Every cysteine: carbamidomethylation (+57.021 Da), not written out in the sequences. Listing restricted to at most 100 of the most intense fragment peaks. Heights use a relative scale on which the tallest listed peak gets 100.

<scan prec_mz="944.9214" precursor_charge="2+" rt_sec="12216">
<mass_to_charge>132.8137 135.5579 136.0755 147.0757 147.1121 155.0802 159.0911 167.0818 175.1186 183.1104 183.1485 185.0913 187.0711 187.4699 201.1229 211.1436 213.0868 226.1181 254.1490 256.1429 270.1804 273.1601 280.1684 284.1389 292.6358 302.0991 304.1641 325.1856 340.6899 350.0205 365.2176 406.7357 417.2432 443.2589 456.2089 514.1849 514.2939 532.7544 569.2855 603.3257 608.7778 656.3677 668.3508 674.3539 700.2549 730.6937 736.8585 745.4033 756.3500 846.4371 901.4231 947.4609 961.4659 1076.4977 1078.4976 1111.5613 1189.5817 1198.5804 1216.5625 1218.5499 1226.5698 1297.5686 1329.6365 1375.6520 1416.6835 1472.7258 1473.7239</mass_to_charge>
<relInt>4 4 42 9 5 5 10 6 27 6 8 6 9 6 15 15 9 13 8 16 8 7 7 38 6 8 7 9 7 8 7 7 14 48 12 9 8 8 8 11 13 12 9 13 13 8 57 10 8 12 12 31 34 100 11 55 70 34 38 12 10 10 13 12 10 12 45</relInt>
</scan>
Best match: GEDDPWLDDTAAWIER
Est. probability: 0.99
Mods: none
Formula: C83H117N21O30
Theoretical neutral mass: 1887.8275 Da
Precursor mass error: +0.4 ppm
Intensity explained: 38%
Bond coverage: 14 of 15
Protein match: U4/U6.U5 tri-snRNP-associated protein 1 (SART1, O43290)
Location: 191-206
Observed mass: 1887.828 Da
Labelled peaks: y9 = 1076.4977 | y10 = 1189.5817 | y12++ = 736.8585 | y8 = 961.4659 | y1 = 175.1186 | y3 = 417.2432 | y5 = 674.3539 | b6 = 700.2549 | y12 = 1472.7258 | y7 = 846.4371 | y11 = 1375.6520 | y4 = 603.3257 | y6 = 745.4033 | imm(W) = 159.0911 | b2 = 187.0711 | b5 = 514.1849 | b3 = 302.0991 | y2 = 304.1641

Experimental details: Organism(s): Homo sapiens. Recorded for this sample: strain: K562; treatment: none (nuclear proteome); extract: nuclear extract, FASP digest; method: label-free, UPS2 spike-in. Note that fragmentation was by HCD.